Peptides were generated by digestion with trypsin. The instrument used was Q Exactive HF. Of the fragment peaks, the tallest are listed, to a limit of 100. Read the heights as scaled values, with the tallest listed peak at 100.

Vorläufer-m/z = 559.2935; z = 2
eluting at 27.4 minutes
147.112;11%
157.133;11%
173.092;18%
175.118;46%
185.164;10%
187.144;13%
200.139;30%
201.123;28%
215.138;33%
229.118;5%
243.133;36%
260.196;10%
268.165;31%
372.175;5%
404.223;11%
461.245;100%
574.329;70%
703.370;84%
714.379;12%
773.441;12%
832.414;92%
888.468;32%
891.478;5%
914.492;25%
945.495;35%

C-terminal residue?
The residue is arginine (R).

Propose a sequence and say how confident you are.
{"ATIEELGSAAR": "almost certain"}

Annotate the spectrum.
175.118,y(1)
404.223,y(4)
461.245,y(5)
574.329,y(6)
703.370,y(7)
832.414,y(8)
945.495,y(9)
173.092,b(2)
268.165,b(3)-H2O
187.144,TI-CO internal
215.138,TI internal
243.133,IE internal
372.175,IEE internal

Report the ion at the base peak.
That's y(5) at m/z 461.245, in other words the last 5 residues (GSAAR), charge 1+.

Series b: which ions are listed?
b2.

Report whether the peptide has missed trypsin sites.
Missed cleavages: none.

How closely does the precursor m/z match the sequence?
Calculated m/z: 559.2960; error: -4.5 ppm.